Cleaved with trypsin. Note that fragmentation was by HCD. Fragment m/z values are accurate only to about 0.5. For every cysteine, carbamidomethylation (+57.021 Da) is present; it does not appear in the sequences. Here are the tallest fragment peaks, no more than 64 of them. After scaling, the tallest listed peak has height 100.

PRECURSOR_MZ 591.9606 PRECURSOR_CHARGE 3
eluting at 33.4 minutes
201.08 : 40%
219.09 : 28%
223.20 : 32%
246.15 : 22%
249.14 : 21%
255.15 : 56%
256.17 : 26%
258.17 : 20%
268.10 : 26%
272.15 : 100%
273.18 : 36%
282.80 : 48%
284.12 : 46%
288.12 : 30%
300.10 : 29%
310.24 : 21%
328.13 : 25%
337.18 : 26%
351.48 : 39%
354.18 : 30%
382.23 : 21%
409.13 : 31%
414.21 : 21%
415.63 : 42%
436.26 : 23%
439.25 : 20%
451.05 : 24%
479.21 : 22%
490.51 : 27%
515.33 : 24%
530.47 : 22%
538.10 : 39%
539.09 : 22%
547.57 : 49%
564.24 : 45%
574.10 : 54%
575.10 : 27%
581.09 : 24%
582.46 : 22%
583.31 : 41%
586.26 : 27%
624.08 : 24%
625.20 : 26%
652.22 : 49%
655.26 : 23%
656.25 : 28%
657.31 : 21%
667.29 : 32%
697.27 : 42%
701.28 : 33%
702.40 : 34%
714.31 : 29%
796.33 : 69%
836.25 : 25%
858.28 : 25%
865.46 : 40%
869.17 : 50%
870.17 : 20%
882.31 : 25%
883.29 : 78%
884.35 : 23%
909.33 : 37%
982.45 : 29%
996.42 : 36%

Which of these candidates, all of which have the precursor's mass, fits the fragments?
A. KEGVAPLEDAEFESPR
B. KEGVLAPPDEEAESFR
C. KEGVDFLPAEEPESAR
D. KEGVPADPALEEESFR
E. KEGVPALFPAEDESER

D: KEGVPADPALEEESFR.

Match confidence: confident, 99%
Fragment ions: 258.17 = b2 | 409.13 = y3 | 414.21 = b4 | 538.10 = y4 | 564.24 = b6-H2O | 586.26 = parent-H2O^3 | 667.29 = y5 | 697.27 = b7 | 796.33 = y6 | 865.46 = b9 | 909.33 = y7